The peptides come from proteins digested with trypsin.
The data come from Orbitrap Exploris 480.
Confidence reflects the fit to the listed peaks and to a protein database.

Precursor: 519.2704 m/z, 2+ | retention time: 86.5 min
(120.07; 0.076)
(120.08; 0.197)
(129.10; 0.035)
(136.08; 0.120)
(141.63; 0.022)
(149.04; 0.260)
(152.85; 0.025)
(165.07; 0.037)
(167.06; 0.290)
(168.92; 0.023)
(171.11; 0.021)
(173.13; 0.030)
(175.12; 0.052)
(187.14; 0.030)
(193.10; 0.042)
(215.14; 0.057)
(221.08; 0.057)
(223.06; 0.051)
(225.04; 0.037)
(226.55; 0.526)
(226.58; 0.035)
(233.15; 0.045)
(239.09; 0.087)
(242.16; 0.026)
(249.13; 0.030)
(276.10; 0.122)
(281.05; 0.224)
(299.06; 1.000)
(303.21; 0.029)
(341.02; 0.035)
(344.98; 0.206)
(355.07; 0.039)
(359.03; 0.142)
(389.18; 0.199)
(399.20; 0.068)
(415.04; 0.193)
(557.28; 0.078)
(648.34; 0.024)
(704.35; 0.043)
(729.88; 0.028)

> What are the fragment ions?
b3	389.18
F immonium	120.08
b2	276.10
b5	557.28
y1	120.07
y2-H2O	215.14
y2	233.15
b6	704.35

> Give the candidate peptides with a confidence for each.
- M[Oxidation]QLPAFTLT (0.99)

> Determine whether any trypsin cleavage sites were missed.
None were missed.

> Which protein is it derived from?
ABC transporter permease (CBS1_06680, A0ABX5QSQ9), residues 188 to 196.